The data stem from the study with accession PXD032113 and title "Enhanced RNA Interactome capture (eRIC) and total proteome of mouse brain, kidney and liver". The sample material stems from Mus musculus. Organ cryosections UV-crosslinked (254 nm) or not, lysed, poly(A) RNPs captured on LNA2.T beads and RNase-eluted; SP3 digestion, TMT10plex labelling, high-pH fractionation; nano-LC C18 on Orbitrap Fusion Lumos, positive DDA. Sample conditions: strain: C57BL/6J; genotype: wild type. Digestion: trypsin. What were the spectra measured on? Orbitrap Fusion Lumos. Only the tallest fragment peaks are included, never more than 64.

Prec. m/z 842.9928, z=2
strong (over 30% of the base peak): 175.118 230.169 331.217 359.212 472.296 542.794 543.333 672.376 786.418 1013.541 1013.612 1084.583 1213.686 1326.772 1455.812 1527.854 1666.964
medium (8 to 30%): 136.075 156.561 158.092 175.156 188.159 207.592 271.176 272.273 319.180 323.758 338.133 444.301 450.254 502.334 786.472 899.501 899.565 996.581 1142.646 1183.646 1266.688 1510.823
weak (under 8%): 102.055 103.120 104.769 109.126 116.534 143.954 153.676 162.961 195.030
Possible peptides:
1. (+229.16)-ELAENINAVTLLR	99%
Mods: a TMT 6/10/11-plex tag on the N-terminus
Chemical formula: C71[13C]4H130N19[15N]O23
Monoisotopic mass: 1683.9722 Da
Cleavages seen: 10 of 12
Protein's organism: Mus musculus
Neutral mass: 1683.971 Da
Peaks accounted for:
y1+: 175.118
y4+: 502.334
y8+: 899.565
y9+: 1013.612
y10+: 1142.646
y11+: 1213.686
y12+: 1326.772
b1+: 359.212
b2+: 472.296
b3+: 543.333
b4+: 672.376
b5+: 786.418
b6+: 899.501
b7+: 1013.541
b8+: 1084.583
b9+: 1183.646
y1-NH3+: 158.092
y2-NH3+: 271.176
y9-NH3+: 996.581
b10-H2O+: 1266.688
a1+: 331.217
a2+: 444.301
immonium E: 102.055
whole tag: 230.169